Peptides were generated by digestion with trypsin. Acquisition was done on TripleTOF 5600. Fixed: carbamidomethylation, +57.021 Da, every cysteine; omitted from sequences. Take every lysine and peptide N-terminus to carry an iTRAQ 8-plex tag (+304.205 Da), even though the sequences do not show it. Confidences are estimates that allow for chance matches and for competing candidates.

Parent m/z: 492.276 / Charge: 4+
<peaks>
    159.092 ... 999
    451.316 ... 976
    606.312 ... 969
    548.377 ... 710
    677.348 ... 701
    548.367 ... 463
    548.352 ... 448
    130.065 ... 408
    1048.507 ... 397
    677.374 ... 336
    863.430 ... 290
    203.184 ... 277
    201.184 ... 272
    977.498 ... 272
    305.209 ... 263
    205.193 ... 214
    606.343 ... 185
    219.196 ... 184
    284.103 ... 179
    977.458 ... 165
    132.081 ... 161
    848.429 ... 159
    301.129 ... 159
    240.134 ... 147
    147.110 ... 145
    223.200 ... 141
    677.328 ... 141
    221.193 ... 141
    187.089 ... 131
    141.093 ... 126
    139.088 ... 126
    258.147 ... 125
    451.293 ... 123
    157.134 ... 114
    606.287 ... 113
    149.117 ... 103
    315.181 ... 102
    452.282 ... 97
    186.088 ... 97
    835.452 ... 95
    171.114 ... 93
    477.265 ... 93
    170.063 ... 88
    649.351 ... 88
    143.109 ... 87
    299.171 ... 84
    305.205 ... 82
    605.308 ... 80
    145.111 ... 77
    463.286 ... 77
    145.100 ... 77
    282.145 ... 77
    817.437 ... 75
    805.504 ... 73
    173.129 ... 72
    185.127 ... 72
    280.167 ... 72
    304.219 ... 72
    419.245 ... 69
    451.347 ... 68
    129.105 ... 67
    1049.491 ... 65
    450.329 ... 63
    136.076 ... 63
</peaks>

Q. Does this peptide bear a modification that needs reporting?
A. Negative.

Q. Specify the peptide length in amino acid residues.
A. The peptide has 12 residues.

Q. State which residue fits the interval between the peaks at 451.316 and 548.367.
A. Between the peaks lies a gap of 97.051, matching proline (P), for which the residue mass is 97.053.

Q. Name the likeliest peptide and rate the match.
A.
#1 WDAWNALGSLPK, probability 99%

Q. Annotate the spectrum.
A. [(451.316, "y1"), (548.367, "y2"), (805.504, "y5"), (606.312, "b2"), (677.348, "b3"), (863.430, "b4"), (977.458, "b5"), (1048.507, "b6"), (649.351, "a3"), (299.171, "internal-NAL"), (159.092, "imm W"), (305.209, "cleaved tag")]